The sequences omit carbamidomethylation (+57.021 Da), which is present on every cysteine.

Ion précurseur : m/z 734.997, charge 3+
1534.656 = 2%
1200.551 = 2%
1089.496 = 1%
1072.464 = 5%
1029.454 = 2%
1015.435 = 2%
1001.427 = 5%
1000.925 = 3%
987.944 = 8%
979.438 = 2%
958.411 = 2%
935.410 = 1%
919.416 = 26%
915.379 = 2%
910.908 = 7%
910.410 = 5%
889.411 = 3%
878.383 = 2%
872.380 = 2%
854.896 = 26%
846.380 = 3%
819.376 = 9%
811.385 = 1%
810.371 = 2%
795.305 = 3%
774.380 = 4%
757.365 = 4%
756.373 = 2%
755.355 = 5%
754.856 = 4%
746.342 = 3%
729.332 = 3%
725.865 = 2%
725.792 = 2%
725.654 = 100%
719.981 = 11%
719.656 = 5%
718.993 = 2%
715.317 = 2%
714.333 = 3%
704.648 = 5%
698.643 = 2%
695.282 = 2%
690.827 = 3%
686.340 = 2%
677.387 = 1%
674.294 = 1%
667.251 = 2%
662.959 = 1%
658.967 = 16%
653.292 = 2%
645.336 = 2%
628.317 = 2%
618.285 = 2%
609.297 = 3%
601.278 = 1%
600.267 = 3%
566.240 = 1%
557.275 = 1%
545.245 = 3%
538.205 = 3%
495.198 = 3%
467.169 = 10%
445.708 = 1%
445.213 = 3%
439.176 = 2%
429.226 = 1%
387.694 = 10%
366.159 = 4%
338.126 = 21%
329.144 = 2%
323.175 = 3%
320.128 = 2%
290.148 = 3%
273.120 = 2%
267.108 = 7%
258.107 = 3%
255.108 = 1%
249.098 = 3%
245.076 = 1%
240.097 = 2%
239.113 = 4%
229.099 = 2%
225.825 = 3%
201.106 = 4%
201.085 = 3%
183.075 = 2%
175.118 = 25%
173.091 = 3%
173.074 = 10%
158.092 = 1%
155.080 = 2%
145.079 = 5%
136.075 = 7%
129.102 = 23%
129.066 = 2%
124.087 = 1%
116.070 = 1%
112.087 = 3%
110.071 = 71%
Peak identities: none
ID: none found

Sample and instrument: organism=Homo sapiens. Recorded for this sample: strain: Expi293F; material: purified recombinant PBAF complex bound to acetylated nucleosome; treatment: DSS cross-linking with ADP-BeF3. Digestion was done with trypsin. Setup: Q Exactive, HCD.